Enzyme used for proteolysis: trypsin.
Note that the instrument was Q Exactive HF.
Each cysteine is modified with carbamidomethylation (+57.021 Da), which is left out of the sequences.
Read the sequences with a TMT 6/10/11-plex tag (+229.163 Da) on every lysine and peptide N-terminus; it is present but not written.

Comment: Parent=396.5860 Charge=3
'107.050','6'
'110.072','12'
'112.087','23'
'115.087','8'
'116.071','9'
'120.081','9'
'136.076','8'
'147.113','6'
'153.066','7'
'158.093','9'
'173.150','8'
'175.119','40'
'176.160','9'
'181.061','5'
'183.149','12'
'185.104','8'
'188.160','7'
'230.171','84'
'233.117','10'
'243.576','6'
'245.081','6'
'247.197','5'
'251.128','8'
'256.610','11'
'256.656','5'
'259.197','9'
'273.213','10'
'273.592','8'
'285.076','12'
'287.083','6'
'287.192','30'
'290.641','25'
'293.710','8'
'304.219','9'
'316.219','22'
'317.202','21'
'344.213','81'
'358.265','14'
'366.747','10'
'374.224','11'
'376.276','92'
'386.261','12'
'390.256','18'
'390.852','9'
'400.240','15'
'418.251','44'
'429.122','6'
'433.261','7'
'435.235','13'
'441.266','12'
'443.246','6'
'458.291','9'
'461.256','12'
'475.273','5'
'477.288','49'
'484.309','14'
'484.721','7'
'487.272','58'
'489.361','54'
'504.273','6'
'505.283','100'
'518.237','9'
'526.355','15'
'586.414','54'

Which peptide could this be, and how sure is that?
STSPPLK
Confidence in the match: very high, 98%

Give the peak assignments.
y1 376.276, y2 489.361, y3 586.414, y3^2 293.710, b1 317.202, b2 418.251, b3 505.283, y1-H2O 358.265, b2-H2O 400.240, b3-H2O 487.272, a2 390.256, a3 477.288, whole tag 230.171

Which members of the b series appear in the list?
b1, b2 and b3.

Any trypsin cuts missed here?
No.